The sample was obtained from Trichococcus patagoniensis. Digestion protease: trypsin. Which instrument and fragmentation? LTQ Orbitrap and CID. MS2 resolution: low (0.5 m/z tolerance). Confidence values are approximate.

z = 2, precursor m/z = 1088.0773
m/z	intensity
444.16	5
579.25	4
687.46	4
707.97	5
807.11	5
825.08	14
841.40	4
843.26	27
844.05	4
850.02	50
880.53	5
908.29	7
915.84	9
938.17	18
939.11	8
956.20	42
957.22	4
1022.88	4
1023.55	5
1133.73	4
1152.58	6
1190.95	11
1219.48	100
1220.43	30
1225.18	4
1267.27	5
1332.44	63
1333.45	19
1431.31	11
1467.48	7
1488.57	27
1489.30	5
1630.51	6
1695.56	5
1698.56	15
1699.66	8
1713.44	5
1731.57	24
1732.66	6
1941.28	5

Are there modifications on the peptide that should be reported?
Modifications to report: none.

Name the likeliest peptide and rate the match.
TEDMPIGVLPVDSIYTPISK 0.99

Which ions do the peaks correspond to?
444.16 [y4] | 825.08 [b8-H2O] | 843.26 [b8] | 850.02 [y16^2+] | 908.29 [y8] | 915.84 [y17^2+] | 938.17 [b9-H2O] | 939.11 [b9-H2O iso1] | 956.20 [b9] | 957.22 [b9 iso1] | 1219.48 [y11] | 1220.43 [y11 iso1] | 1267.27 [b12] | 1332.44 [y12] | 1333.45 [y12 iso1] | 1467.48 [b14] | 1488.57 [y14] | 1630.51 [b15] | 1698.56 [y16] | 1699.66 [y16 iso1] | 1731.57 [b16] | 1732.66 [b16 iso1]

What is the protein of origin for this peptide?
DNA-directed RNA polymerase subunit alpha (rpoA, A0A2T5IP77), residues 156 to 175.

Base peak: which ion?
The ion at m/z 1219.48 is y11, corresponding to the last 11 residues (PVDSIYTPISK), charge 1+.

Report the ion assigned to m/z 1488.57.
m/z: 1488.57 | Ion: y14 | Description: the last 14 residues (GVLPVDSIYTPISK), charge 1+

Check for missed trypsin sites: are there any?
The peptide contains none.